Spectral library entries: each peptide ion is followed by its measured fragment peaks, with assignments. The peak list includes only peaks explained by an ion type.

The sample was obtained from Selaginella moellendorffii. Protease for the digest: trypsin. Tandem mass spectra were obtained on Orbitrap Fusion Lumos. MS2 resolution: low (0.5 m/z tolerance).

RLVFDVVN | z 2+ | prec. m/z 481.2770
232.15 <6> y2; 415.50 <17> b7(2+); 516.48 <3> b4; 631.56 <4> b5;
632.64 <2> b5 isotope; 730.58 <24> b6; 731.63 <11> b6 isotope; 829.69 <100> b7;
830.77 <44> b7 isotope
Estimated confidence: 98%

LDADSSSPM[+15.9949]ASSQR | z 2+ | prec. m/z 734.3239
477.53 <22> y4; 620.67 <26> y12(2+); 695.59 <42> y6; 696.57 <21> y6 isotope;
725.23 <100> precursor-H2O(2+); 792.55 <66> y7; 793.55 <23> y7 isotope; 879.48 <66> y8;
880.62 <16> y8 isotope; 902.52 <13> b9-H2O; 966.72 <22> y9; 973.58 <17> b10-H2O
Estimated confidence: 99%

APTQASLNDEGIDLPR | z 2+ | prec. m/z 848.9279
385.33 <22> y3; 500.39 <38> y4; 501.40 <17> y4 isotope; 670.49 <49> y6;
714.78 <24> y13(2+); 783.61 <22> b8; 799.71 <67> y7; 800.60 <29> y7 isotope;
840.17 <92> precursor-H2O(2+); 898.65 <36> b9; 914.59 <42> y8; 915.76 <17> y8 isotope;
1028.66 <100> y9; 1029.74 <49> y9 isotope; 1141.98 <46> y10; 1142.90 <40> y10 isotope;
1228.79 <91> y11; 1229.82 <67> y11 isotope; 1299.95 <47> y12; 1300.91 <39> y12 isotope;
1312.91 <53> b13; 1313.80 <26> b13 isotope; 1427.97 <18> y13
Estimated confidence: 99%